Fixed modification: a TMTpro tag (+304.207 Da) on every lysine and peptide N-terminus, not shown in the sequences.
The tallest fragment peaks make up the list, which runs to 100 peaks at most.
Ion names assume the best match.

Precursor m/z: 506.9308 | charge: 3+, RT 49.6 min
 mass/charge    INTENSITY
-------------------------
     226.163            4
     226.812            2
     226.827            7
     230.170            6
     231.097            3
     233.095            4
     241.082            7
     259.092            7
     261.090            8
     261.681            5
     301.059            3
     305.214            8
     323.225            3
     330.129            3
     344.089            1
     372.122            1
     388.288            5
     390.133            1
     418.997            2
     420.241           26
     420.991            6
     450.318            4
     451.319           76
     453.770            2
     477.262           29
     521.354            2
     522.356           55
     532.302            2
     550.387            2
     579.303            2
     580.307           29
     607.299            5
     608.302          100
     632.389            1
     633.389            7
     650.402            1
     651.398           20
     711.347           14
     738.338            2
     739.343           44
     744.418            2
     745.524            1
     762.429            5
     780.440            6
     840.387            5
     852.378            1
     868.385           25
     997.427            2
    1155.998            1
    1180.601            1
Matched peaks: 451.319 (y1 +K), 226.163 (y1^2), 522.356 (y2 +A), 261.681 (y2^2), 651.398 (y3 +E), 780.440 (y4 +E), 420.241 (b1 +N[Deamidated]), 477.262 (b2 +G), 608.302 (b3 +M), 739.343 (b4 +M), 868.385 (b5 +E), 997.427 (b6 +E), 633.389 (y3-H2O), 762.429 (y4-H2O), 580.307 (a3), 711.347 (a4), 840.387 (a5), 231.097 (internal-EE-CO), 233.095 (internal-ME-CO), 241.082 (internal-EE-H2O), 259.092 (internal-EE), 261.090 (internal-ME), 330.129 (internal-EEA), 372.122 (internal-MEE-H2O), 390.133 (internal-MEE), 305.214 (intact tag)
Best hit: N[Deamidated]GMMEEAK
ID confidence: 99%
PTMs: deamidation on N1 | Calculated mass: 1517.7715 Da | Mass error: -0.6 ppm | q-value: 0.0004 | Species: Bdellovibrio bacteriovorus

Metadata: Proteolytic enzyme: trypsin. The mass spectrometer used for acquisition was Orbitrap Fusion Lumos.